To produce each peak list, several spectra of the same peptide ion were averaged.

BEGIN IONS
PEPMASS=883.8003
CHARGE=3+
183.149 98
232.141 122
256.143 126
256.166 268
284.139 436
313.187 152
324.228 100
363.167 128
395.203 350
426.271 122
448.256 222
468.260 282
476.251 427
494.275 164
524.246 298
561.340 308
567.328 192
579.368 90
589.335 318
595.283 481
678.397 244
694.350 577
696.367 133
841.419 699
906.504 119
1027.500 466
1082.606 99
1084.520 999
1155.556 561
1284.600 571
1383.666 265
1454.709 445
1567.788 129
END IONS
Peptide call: AALYGIPLPWIAVEAGWFVAEYGR (99%)
Mods: none; From protein: Cytochrome bd-I ubiquinol oxidase subunit 1 (cydA, P0ABJ9); Protein positions: 425-448; Order not shown by the fragments: A1-L3, Y4-G5, P7-W10, G23-R24
Fragment assignments: 232.141 y2+ | 395.203 y3+ | 524.246 y4+ | 595.283 y5+ | 694.350 y6+ | 841.419 y7+ | 1027.500 y8+ | 1084.520 y9+ | 1155.556 y10+ | 1284.600 y11+ | 1383.666 y12+ | 1454.709 y13+ | 1567.788 y14+ | 256.166 b3+ | 476.251 b5+ | 589.335 b6+ | 1082.606 b10+ | 448.256 a5+ | 561.340 a6+ | 256.143 internal PW-CO | 284.139 internal PW | 324.228 internal IPL | 468.260 internal PWIA | 494.275 internal PLPW | 567.328 internal PWIAV | 678.397 internal PLPWIA | 696.367 internal PWIAVE

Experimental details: Sample origin: Escherichia coli. For these spectra the fragmentation method was HCD.